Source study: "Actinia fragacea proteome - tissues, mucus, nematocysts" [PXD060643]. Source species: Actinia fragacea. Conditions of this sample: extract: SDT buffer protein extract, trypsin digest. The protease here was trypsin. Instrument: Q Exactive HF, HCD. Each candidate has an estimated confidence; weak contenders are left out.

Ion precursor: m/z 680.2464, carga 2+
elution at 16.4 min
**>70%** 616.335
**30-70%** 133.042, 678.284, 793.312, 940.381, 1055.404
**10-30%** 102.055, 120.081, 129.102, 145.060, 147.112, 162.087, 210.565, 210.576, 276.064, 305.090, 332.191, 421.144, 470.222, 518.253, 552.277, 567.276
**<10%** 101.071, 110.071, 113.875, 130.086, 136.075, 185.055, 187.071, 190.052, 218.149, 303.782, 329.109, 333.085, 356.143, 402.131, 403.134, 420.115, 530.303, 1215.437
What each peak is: y1 = 147.112, y2 = 218.149, y3 = 332.191, y5 = 518.253, y6 = 678.284, y7 = 793.312, y8 = 940.381, y9 = 1055.404, y10 = 1215.437, b2 = 145.060, b3 = 305.090, b4 = 420.115, y1-H2O = 129.102, y1-NH3 = 130.086, int GE = 187.071, int C[+57.0215]N[+0.9840] = 276.064, int GC[+57.0215]N[+0.9840] = 333.085, imm. E = 102.055, imm. F = 120.081, imm. C(cam) = 133.042
Rank 1: SGC[+57.0215]N[+0.9840]FDC[+57.0215]GENAK, secure
Modified residues: carbamidomethylation on C3, deamidation on N4 and carbamidomethylation on C7
Elemental formula: C52H78N16O23S2
Precursor error: -6.2 ppm
Intensity explained: 59%
Bond coverage: 9 of 11
Source protein: Uncharacterized protein LOC116295652 (LOC116295652, A0A6P8I3K2)
Neutral mass: 1358.478 Da
Order taken from the database: S1-G2, G8-E9